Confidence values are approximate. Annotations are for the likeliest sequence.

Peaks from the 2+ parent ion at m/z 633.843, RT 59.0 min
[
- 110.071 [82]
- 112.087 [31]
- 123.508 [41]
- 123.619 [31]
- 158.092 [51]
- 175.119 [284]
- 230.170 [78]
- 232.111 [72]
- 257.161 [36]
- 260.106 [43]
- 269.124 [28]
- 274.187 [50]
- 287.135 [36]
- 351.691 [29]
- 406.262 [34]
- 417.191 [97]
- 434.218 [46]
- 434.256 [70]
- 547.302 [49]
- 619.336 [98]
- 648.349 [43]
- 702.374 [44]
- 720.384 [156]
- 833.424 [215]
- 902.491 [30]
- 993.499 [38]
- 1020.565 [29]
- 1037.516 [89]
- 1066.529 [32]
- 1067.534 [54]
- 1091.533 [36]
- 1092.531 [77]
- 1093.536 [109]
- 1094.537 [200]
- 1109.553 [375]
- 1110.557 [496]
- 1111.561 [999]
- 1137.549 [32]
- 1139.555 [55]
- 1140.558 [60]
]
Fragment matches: 112.087: immonium R-NH3; 158.092: y1-NH3; 175.119: y1; 257.161: y2-NH3; 269.124: int. GQT-H2O; 274.187: y2; 287.135: int. GQT; 406.262: a1; 417.191: y3-NH3; 434.218: y3; 434.256: b1; 547.302: y4; 619.336: b3; 648.349: y5; 702.374: b4-H2O; 720.384: b4; 833.424: y7; 993.499: b6
Shortlist:
1) (tmtpro)-EGQTIC(cam)VR	confident, 99%
Formula: C46[13C]7H92N14[15N]2O17S; Theoretical neutral mass: 1265.6723 Da; Intensity explained: 32%; Cleavages seen: 6 of 7; Source protein: Protein arginine N-methyltransferase 5 (PRMT5, O14744); Neutral mass: 1265.671 Da

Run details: The sample comes from Homo sapiens. Digestion was done with trypsin. MS instrument: Orbitrap Exploris 480 | fragmentation: HCD.